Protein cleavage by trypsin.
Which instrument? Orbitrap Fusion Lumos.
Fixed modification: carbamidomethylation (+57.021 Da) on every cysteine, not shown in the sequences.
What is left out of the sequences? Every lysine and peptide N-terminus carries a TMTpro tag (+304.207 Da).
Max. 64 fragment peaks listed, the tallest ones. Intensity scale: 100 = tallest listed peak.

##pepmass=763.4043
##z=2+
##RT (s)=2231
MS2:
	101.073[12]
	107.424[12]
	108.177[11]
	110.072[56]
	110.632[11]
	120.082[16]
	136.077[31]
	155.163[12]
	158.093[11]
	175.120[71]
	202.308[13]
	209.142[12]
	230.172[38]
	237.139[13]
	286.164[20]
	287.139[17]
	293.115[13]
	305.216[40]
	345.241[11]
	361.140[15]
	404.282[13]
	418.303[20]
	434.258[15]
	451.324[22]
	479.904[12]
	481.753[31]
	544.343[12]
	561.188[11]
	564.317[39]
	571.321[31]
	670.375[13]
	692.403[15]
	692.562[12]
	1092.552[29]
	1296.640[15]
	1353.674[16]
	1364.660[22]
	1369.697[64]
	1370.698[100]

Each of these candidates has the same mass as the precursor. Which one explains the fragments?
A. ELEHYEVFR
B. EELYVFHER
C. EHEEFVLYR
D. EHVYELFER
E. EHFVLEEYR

D, EHVYELFER.

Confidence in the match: good
Marked peaks: 110.072 = imm(H), 120.082 = imm(F), 136.077 = imm(Y), 158.093 = y1-NH3, 175.120 = y1, 287.139 = y2-NH3, 305.216 = tag ion, 434.258 = b1, 481.753 = b5^2+, 564.317 = y4, 571.321 = b2, 670.375 = b3, 1092.552 = y8